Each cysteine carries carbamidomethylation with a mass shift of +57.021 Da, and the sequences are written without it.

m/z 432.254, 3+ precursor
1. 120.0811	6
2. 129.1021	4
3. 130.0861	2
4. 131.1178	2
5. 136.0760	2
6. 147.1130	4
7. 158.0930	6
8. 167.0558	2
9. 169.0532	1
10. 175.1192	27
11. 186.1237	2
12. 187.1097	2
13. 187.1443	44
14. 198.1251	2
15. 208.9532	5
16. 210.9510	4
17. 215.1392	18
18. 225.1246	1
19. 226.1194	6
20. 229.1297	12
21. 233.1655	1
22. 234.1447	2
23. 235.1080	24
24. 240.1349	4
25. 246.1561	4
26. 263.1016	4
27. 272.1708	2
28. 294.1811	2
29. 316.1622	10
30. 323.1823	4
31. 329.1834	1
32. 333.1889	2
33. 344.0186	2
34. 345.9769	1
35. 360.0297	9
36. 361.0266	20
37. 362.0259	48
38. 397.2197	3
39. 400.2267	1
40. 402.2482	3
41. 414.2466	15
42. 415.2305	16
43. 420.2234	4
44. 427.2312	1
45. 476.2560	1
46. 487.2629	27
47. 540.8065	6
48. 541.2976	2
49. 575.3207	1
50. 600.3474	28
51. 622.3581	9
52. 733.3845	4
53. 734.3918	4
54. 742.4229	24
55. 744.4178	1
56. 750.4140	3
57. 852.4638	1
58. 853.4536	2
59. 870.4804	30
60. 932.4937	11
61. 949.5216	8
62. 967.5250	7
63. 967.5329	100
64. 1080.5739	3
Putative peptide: TLIPQTRPPGSK (prob. 0.99)
Mods: none | Elemental formula: C57H99N17O17 | Calculated monoisotopic mass: 1293.7405 Da | Backbone bonds with an ion: 6 of 11 | Species: Trichoplusia ni | Order not shown by the fragments: T1-L2, T6-G10
Interpreted peaks: y1 at 147.1130, y2 at 234.1447, y7 at 742.4229, y8 at 870.4804, y9 at 967.5329, y9+++ at 323.1823, y10++ at 540.8065, b2 at 215.1392, y1-H2O at 129.1021, y1-NH3 at 130.0861, y8-H2O at 852.4638, y8-NH3 at 853.4536, y8-NH3++ at 427.2312, y9-H2O at 949.5216, a2 at 187.1443

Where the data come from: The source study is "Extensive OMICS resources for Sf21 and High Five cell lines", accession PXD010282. Organisms in this study: Spodoptera frugiperda and Trichoplusia ni. Recorded for this sample: strain: High Five; material: cells; extract: tryptic peptides, high pH reversed-phase prefractionated; method: MaxQuant Andromeda peak list, HCD FTMS. Digestion: trypsin. Note that fragments of known charge are reported as if singly charged.